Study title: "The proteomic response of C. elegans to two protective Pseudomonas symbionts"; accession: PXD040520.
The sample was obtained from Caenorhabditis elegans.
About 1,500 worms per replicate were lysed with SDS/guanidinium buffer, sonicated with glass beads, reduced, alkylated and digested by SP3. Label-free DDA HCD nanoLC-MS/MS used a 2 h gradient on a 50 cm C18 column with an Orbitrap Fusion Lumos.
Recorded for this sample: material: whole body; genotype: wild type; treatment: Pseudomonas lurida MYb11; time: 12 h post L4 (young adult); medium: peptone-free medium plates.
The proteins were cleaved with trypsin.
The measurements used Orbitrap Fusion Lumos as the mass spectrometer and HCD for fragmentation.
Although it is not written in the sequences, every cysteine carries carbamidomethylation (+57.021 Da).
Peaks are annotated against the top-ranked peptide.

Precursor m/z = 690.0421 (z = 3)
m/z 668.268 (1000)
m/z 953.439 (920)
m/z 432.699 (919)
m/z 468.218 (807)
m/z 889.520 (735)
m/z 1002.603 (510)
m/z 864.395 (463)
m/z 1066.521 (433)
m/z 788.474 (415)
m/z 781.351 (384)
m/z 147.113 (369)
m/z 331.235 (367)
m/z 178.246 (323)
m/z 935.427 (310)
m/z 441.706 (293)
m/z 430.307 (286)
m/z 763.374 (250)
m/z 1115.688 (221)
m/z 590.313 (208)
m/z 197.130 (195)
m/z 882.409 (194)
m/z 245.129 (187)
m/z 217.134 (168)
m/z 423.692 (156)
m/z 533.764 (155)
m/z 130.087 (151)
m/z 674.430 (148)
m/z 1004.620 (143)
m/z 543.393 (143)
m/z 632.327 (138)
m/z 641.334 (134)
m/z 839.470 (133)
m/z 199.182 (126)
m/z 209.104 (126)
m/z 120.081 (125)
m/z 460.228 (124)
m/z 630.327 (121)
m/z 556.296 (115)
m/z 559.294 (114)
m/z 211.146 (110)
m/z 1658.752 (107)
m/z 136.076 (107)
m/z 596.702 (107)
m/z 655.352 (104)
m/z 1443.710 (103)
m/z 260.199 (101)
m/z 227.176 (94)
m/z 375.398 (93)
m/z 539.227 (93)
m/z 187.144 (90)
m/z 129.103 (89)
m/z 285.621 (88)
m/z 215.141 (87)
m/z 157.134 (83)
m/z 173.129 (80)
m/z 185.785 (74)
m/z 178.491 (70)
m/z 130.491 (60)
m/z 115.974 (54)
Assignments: 147.113 -> y1 +K, 260.199 -> y2 +I, 331.235 -> y3 +A, 430.307 -> y4 +V, 543.393 -> y5 +L, 674.430 -> y6 +M, 788.474 -> y7 +N, 889.520 -> y8 +T, 1002.603 -> y9 +L, 1115.688 -> y10 +L, 209.104 -> b2 +HA, 539.227 -> b6, 668.268 -> b7 +E, 781.351 -> b8 +L, 882.409 -> b9 +T, 441.706 -> b9^2, 953.439 -> b10 +A, 1066.521 -> b11 +L, 533.764 -> b11^2, 590.313 -> b12^2 +L, 763.374 -> b15^2 +TNM, 129.103 -> y1-H2O, 130.087 -> y1-NH3, 864.395 -> b9-H2O, 432.699 -> b9-H2O^2, 935.427 -> b10-H2O, 468.218 -> b10-H2O^2, 187.144 -> int. LT-CO, 197.130 -> int. LT-H2O, 199.182 -> int. LL-CO, 215.141 -> int. LT, 227.176 -> int. LL, 460.228 -> int. LTNM
Peptide candidates:
#1 HADASGELTALLTNMLVAIK: 0.99
Mods: none
Precursor error: +0.5 ppm
Intensity explained: 78%
Bond coverage: 15 of 19
From protein: Fructose-1,6-bisphosphatase isozyme 2 (fbp-1, G5EBJ7)
Location: 28-47
Species: Caenorhabditis elegans
Neutral mass: 2067.104 Da
Order not shown by the fragments: H1-A2, D3-G6